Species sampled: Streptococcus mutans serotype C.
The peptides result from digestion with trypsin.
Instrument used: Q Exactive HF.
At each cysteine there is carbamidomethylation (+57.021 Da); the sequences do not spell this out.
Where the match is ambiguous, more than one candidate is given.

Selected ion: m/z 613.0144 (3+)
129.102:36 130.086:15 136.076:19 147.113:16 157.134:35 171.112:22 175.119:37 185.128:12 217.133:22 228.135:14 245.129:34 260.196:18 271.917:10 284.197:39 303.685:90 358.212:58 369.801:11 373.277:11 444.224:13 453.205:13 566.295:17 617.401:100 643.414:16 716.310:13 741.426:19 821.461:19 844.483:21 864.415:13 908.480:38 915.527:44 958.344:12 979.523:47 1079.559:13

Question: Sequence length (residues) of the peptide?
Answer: The peptide is 18 residues long.

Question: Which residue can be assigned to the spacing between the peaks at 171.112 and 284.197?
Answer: The interval measures 113.085 and matches leucine or isoleucine (L/I), residue mass 113.084.

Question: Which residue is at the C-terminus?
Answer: K = lysine.

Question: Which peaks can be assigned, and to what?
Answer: {"147.113": "y1", "260.196": "y2", "373.277": "y3", "617.401": "y5", "821.461": "y7", "908.480": "y8", "979.523": "y9", "171.112": "b2", "284.197": "b3", "129.102": "y1-H2O", "130.086": "y1-NH3", "915.527": "y9-CH4SO", "741.426": "b8-H2O", "358.212": "internal PFL"}

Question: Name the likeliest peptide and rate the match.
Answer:
  IGLLGFGTVASGM[+15.9949]PFLLK: 99%

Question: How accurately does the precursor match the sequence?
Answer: The error is -0.3 ppm relative to the theoretical m/z of 613.0146.